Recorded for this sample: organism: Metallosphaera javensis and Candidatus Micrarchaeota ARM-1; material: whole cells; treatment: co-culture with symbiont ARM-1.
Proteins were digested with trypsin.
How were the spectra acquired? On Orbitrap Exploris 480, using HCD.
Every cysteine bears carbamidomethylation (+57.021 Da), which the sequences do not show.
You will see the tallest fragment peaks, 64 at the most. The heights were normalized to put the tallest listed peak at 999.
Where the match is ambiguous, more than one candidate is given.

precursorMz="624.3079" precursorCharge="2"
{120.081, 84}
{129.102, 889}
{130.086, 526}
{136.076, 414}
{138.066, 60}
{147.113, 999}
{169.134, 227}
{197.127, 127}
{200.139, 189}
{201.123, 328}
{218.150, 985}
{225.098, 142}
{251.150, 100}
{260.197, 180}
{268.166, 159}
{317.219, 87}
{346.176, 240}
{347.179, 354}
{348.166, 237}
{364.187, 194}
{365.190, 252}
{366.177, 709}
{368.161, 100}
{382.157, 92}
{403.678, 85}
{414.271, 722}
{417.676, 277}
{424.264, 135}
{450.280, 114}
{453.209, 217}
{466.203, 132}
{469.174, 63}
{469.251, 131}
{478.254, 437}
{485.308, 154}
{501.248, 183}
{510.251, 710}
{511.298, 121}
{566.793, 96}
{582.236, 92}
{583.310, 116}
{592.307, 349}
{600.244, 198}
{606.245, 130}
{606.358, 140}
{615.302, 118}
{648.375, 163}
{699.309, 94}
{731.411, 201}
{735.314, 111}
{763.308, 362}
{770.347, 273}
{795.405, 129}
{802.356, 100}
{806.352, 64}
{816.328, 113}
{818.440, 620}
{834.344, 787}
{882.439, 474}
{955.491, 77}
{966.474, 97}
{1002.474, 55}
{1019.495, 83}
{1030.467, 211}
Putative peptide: DLHSM[Oxidation]YAPVAK (prob. 0.99)
Modified residues: oxidation on M5
Formula: C55H86N14O17S
Calculated mass: 1246.6016 Da
Measured neutral mass: 1246.601 Da
Order taken from the database: none
Annotation: 129.102 -> y1-H2O, 130.086 -> y1-NH3, 136.076 -> immonium Y, 147.113 -> y1, 169.134 -> int. PV-CO, 197.127 -> int. PV, 200.139 -> y2-H2O, 201.123 -> a2, 218.150 -> y2, 225.098 -> int. HS, 251.150 -> int. LH, 268.166 -> int. APV, 317.219 -> y3, 348.166 -> b3-H2O, 366.177 -> b3, 382.157 -> b6²⁺, 414.271 -> y4, 417.676 -> b7²⁺, 453.209 -> b4, 466.203 -> b8²⁺, 469.174 -> int. SM[Oxidation]YA, 478.254 -> y9-CH4SO²⁺, 485.308 -> y5, 501.248 -> y9-H2O²⁺, 510.251 -> y9²⁺, 566.793 -> y10²⁺, 582.236 -> b5-H2O, 592.307 -> precursor-CH4SO²⁺, 600.244 -> b5, 615.302 -> precursor-H2O²⁺, 648.375 -> y6, 699.309 -> b6-CH4SO, 731.411 -> y7-CH4SO, 735.314 -> a6, 763.308 -> b6, 770.347 -> b7-CH4SO, 795.405 -> y7, 806.352 -> a7, 816.328 -> b7-H2O, 818.440 -> y8-CH4SO, 834.344 -> b7, 882.439 -> y8, 966.474 -> b9-CH4SO, 1002.474 -> y9-NH3, 1019.495 -> y9, 1030.467 -> b9